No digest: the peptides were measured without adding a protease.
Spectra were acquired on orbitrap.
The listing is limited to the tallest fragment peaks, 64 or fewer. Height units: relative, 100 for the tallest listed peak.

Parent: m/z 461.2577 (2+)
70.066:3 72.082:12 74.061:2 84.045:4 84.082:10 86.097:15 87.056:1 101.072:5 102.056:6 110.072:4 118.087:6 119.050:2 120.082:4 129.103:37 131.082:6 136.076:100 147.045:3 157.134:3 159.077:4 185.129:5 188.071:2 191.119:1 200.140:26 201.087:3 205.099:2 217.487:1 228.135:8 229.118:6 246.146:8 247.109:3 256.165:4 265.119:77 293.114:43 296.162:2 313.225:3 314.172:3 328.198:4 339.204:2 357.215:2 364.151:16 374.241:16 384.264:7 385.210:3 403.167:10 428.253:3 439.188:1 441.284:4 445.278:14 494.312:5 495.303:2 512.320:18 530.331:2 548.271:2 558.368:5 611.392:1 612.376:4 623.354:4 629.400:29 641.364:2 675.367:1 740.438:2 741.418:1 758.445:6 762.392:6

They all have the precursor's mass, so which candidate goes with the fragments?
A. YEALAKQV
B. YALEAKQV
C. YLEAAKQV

YEALAKQV, candidate A.

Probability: 99%
Explained peaks:
  72.082 imm V
  84.045 imm E-H2O
  84.082 imm K-NH3
  86.097 imm L/I
  101.072 imm Q
  102.056 imm E
  118.087 y1
  136.076 imm Y
  157.134 internal AL-CO
  185.129 internal AL
  200.140 internal AK
  201.087 internal EA
  228.135 y2-H2O
  229.118 y2-NH3
  246.146 y2
  256.165 internal ALA
  265.119 a2
  293.114 b2
  296.162 internal EAL-H2O
  313.225 internal LAK
  314.172 internal EAL
  328.198 internal AKQ
  357.215 y3-NH3
  364.151 b3
  374.241 y3
  384.264 internal ALAK
  385.210 internal EALA
  428.253 y4-NH3
  441.284 internal LAKQ
  445.278 y4
  548.271 b5
  558.368 y5
  612.376 y6-NH3
  629.400 y6
  740.438 y7-H2O
  741.418 y7-NH3
  758.445 y7